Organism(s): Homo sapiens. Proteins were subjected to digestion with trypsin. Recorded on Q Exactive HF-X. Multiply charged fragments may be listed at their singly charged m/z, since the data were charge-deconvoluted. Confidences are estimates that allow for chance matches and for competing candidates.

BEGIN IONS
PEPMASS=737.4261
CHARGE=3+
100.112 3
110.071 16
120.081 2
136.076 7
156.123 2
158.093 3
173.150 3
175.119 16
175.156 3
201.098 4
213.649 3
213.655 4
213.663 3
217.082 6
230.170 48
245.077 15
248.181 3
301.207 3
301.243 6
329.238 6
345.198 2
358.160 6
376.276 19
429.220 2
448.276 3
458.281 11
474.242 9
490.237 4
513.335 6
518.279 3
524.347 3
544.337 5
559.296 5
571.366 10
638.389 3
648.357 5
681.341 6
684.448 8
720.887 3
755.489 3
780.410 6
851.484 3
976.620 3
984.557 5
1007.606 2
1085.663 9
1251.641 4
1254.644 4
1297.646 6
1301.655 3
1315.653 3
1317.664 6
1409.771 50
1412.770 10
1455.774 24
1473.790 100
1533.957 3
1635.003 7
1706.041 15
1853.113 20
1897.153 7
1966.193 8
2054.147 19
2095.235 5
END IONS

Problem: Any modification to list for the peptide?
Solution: Modified: yes (a TMT 6/10/11-plex tag on K8, a TMT 6/10/11-plex tag on K12 and a TMT 6/10/11-plex tag on K13).

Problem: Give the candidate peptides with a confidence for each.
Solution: DEIFATAK(tmt)ENEK(tmt)K(tmt), 99%

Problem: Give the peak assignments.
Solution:
* 376.276 = y1
* 976.620 = y4
* 1533.957 = y7
* 1635.003 = y8
* 1706.041 = y9
* 1853.113 = y10
* 1966.193 = y11
* 2095.235 = y12
* 245.077 = b2
* 358.160 = b3
* 217.082 = a2
* 120.081 = imm F
* 230.170 = tag ion

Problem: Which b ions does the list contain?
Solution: b2 and b3.

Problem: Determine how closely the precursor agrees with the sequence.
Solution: Theoretical m/z = 737.4260, thus error = +0.1 ppm.

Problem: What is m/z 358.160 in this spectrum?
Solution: m/z 358.160 is identified as b3, representing the first 3 residues (DEI), charge 1+.